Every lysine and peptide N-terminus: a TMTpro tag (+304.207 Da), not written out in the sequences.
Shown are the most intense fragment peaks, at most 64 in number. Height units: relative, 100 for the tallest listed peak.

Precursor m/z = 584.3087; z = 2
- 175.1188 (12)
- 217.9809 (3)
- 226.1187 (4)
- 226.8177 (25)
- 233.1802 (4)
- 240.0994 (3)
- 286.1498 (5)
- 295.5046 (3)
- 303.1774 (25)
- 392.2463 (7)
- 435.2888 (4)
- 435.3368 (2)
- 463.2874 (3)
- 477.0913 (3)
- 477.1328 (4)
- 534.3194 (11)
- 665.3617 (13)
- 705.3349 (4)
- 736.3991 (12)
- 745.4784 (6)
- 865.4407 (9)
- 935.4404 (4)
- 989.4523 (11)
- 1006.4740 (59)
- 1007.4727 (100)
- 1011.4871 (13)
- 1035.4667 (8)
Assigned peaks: y1 +R at 175.1188 | y2 +Q at 303.1774 | y6 at 705.3349 | b1 +S at 392.2463 | b2 +A at 463.2874 | b3 +A at 534.3194 | b4 +M at 665.3617 | b5 +A at 736.3991 | b6 +E at 865.4407 | y2-NH3 at 286.1498 | a2 at 435.2888
Peptide call: SAAMAEQR 0.99
Modifications: only the fixed ones
Calculated monoisotopic mass: 1166.6038 Da
Backbone bonds with an ion: 7 of 7
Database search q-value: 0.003
Neutral mass: 1166.603 Da
Residues whose order the peaks leave open: none

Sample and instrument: The sample was digested using trypsin. Spectra were acquired on Orbitrap Fusion Lumos.